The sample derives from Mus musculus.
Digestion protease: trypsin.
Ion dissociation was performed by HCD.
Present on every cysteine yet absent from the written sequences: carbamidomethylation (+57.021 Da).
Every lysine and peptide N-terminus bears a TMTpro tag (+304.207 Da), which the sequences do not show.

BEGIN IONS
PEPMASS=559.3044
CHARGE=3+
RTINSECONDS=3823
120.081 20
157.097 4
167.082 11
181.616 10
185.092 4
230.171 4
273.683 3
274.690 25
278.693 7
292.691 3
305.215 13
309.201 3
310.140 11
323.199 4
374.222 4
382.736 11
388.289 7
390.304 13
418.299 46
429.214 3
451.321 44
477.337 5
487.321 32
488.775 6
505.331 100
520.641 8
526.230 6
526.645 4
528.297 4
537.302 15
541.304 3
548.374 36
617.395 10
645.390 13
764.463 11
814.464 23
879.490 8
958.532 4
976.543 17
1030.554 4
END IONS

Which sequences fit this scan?
ISPPDFS(ph)PK, 0.99

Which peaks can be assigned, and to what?
m/z 505.331: b2
m/z 418.299: b1
m/z 451.321: y1
m/z 548.374: y2
m/z 487.321: b2-H2O
m/z 274.690: y2 2+
m/z 814.464: b5
m/z 120.081: F immonium
m/z 976.543: y6-H3PO4
m/z 537.302: y7-H3PO4 2+
m/z 305.215: intact tag
m/z 390.304: a1
m/z 167.082: int SP-H2O
m/z 764.463: y4-H3PO4
m/z 310.140: int PPD
m/z 382.736: y4-H3PO4 2+
m/z 617.395: y3-H3PO4
m/z 879.490: y5-H3PO4
m/z 488.775: y6-H3PO4 2+
m/z 477.337: a2
m/z 1030.554: b7-H3PO4
m/z 185.092: int SP
m/z 157.097: int SP-CO
m/z 526.645: p-H3PO4 3+
m/z 309.201: y3-H3PO4 2+

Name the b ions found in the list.
b1, b2 and b5.

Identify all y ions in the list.
y1 and y2.

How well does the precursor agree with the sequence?
+2.1 ppm, based on a calculated m/z of 559.3032.